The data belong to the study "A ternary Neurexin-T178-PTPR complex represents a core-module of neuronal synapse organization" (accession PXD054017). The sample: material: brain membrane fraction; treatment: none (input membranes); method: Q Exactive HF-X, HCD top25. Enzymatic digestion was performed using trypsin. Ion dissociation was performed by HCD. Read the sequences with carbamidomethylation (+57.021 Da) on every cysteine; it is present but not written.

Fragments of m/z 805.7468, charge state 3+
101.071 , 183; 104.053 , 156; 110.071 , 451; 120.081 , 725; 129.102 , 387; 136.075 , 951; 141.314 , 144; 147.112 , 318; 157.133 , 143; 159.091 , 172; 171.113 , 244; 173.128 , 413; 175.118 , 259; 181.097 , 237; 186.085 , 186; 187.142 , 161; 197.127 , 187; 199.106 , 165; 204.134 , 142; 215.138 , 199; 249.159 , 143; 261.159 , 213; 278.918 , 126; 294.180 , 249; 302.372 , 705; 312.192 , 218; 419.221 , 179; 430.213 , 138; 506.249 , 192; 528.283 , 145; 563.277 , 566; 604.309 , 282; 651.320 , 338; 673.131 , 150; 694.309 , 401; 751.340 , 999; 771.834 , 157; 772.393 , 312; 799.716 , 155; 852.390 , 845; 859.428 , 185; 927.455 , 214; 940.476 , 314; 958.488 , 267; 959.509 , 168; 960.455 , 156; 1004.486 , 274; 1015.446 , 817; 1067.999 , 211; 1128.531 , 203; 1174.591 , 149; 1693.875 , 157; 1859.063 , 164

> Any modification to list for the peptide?
No reportable modification.

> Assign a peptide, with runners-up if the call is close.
{"LTQNFSVSVPTLIYTGMGSGSAGK": 0.99}

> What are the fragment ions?
101.071 = immonium Q, 104.053 = immonium M, 120.081 = immonium F, 129.102 = y1-H2O, 136.075 = immonium Y, 147.112 = y1, 171.113 = int. PT-CO, 181.097 = int. PT-H2O, 187.142 = a2, 197.127 = b2-H2O, 199.106 = int. PT, 204.134 = y2, 215.138 = b2, 294.180 = int. PTL-H2O, 312.192 = int. PTL, 419.221 = y5, 506.249 = y6, 563.277 = y7, 604.309 = b5, 694.309 = y8, 751.340 = y9, 772.393 = b7-H2O, 852.390 = y10, 859.428 = b8-H2O, 958.488 = b9-H2O, 1015.446 = y11, 1128.531 = y12, 1174.591 = b11

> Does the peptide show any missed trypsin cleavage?
No site was missed.

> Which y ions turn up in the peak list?
y1, y2, y5, y6, y7, y8, y9, y10, y11 and y12.

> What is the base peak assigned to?
The peak at m/z 751.340 is y9: the last 9 residues (GMGSGSAGK), charge 1+.

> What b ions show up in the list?
b2, b5 and b11.